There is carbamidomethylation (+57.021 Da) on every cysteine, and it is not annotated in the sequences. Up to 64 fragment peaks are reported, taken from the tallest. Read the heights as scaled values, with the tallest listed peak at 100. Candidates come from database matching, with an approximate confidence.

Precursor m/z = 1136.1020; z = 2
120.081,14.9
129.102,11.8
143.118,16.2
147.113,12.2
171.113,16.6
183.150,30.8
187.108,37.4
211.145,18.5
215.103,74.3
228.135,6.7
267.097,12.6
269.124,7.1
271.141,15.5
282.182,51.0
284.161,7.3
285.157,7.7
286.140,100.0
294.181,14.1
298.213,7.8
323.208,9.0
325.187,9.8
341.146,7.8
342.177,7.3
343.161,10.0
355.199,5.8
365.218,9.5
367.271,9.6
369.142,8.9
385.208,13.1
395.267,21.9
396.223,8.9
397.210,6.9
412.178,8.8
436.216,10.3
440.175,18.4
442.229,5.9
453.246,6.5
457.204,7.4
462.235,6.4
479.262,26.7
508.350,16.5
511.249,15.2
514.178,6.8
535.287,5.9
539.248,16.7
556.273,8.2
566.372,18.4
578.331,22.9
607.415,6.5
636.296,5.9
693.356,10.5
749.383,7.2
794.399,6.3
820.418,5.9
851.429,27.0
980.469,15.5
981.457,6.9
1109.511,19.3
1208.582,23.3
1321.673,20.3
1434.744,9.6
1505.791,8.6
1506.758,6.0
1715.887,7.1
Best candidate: DVAVGNPIAILVEEGTDVNAFK, 0.99
Elemental formula: C101H163N25O34
Calculated monoisotopic mass: 2270.1794 Da
Precursor mass error: +4.4 ppm
Matched intensity: 80%
Observed mass: 2270.189 Da
Stretches of unproven order: D1-V2, P7-I8
Ion assignments:
mz,ion
120.081,imm(F)
129.102,y1-H2O
143.118,VA-CO internal
147.113,y1
171.113,VA internal
183.150,PI-CO internal
187.108,a2
211.145,PI internal
215.103,b2
228.135,AVG internal
269.124,GNP internal
271.141,VGN internal
282.182,PIA internal
285.157,VNA internal
286.140,b3
294.181,y2
298.213,IAI internal
325.187,NPI internal
342.177,AVGN internal
365.218,y3
385.208,b4
395.267,PIAI internal
396.223,NPIA internal
442.229,b5
462.235,y4-NH3
479.262,y4
508.350,PIAIL internal
539.248,b6-NH3
556.273,b6
578.331,y5
607.415,PIAILV internal
636.296,b7-NH3
693.356,y6
749.383,b8-NH3
794.399,y7
820.418,b9-NH3
851.429,y8
980.469,y9
1109.511,y10
1208.582,y11
1321.673,y12
1434.744,y13
1505.791,y14

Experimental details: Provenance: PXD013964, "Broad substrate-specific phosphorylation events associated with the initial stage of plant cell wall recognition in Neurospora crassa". The sample is from Neurospora crassa. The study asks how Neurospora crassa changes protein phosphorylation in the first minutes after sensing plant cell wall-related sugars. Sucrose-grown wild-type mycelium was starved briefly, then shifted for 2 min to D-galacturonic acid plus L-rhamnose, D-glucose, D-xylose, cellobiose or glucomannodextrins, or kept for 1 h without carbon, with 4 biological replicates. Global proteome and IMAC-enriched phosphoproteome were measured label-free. Recorded for this sample: strain: FGSC 2489; genotype: wild type; medium: Vogel's salts, pre-grown on 2% sucrose; treatment: D-galacturonic acid + L-rhamnose; dose: 1 mM each; time: 2 minute. Enzyme: trypsin. The instrument used was Q Exactive.